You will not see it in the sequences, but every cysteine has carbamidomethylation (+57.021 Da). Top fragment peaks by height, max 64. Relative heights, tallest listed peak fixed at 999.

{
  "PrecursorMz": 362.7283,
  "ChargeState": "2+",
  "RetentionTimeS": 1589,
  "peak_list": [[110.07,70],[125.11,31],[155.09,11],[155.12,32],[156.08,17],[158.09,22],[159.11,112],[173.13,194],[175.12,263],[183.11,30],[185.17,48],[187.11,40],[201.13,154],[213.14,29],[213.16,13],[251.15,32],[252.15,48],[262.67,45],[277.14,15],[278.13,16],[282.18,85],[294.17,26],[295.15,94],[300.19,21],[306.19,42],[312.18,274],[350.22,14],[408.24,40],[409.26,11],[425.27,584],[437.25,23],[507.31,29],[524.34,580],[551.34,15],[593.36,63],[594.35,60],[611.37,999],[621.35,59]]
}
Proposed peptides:
1) LSVIHR (likely, 70%)
2) LSVLHR (unlikely, 30%)
Observed mass: 723.442 Da
Marked peaks, taking the likeliest candidate: 175.12 y(1) | 312.18 y(2) | 425.27 y(3) | 524.34 y(4) | 262.67 y(4)²⁺ | 611.37 y(5) | 306.19 y(5)²⁺ | 201.13 b(2) | 300.19 b(3) | 158.09 y(1)-NH3 | 294.17 y(2)-H2O | 295.15 y(2)-NH3 | 408.24 y(3)-NH3 | 507.31 y(4)-NH3 | 593.36 y(5)-H2O | 594.35 y(5)-NH3 | 183.11 b(2)-H2O | 282.18 b(3)-H2O | 173.13 a(2) | 159.11 internal SV-CO | 185.17 internal VI-CO | 187.11 internal SV | 213.16 internal VI | 251.15 internal IH | 350.22 internal VIH | 437.25 internal SVIH | 110.07 imm(H)

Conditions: Material from Homo sapiens was analysed. Cleaved with trypsin. Frag. method: HCD.